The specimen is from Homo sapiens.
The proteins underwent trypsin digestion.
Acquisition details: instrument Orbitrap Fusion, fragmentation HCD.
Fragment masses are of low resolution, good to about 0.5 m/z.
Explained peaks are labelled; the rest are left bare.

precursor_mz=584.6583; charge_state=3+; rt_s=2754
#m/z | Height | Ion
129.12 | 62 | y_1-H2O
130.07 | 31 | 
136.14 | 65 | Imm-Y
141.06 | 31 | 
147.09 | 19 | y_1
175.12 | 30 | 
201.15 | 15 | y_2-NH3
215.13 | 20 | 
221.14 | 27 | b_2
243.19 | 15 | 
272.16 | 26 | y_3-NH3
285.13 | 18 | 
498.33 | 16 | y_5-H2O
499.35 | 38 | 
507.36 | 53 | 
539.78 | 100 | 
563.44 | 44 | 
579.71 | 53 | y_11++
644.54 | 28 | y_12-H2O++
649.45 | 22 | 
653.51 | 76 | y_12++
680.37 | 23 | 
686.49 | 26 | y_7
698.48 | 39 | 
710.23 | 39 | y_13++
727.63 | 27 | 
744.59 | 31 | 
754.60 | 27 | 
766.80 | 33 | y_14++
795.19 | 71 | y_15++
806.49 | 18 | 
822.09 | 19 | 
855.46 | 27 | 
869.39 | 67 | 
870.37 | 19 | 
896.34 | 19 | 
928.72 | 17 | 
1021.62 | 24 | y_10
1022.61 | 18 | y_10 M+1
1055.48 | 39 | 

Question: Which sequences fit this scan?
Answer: YGLIFHSTFIGRAAAK [99%]

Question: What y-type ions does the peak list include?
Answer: y1, y7, y10, y11, y12, y13, y14 and y15.

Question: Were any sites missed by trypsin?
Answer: After R12; 1 in total.

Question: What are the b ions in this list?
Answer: b2.